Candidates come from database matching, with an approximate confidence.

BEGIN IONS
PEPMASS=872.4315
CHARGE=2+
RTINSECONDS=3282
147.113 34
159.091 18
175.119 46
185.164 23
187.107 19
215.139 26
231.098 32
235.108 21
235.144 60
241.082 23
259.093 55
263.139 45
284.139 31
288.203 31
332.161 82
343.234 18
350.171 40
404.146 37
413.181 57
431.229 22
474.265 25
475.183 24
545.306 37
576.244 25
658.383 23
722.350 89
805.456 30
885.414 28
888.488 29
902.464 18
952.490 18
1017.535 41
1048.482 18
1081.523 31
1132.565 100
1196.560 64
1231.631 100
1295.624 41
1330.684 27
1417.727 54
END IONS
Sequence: VYSVVDEM[Oxidation]FLAGEIR
Confidence: high
Other possibilities: n/a
Theoretical neutral mass: 1742.8549 Da | Precursor error: -3.7 ppm | Intensity explained: 60% | Bonds covered: 12 of 14 | Measured neutral mass: 1742.848 Da | Order not fixed by the main ion series: V1-Y2, G12-E13
Peak annotations: y1+ = 175.12, y2+ = 288.20, y4+ = 474.27, y5+ = 545.31, y6+ = 658.38, y7+ = 805.46, y8+ = 952.49, y9+ = 1081.52, y10+ = 1196.56, y11+ = 1295.62, b2+ = 263.14, b3+ = 350.17, y8-CH4SO+ = 888.49, y9-CH4SO+ = 1017.54, y10-CH4SO+ = 1132.57, y11-CH4SO+ = 1231.63, y13-CH4SO+ = 1417.73, b3-H2O+ = 332.16, b4-H2O+ = 431.23, a2+ = 235.14

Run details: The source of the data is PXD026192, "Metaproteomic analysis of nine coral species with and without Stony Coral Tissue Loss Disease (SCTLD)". Sample conditions: organism: Meandrina meandrites; material: coral nubbin (tissue with skeleton). Protease used: trypsin. Which instrument? Orbitrap Fusion Lumos.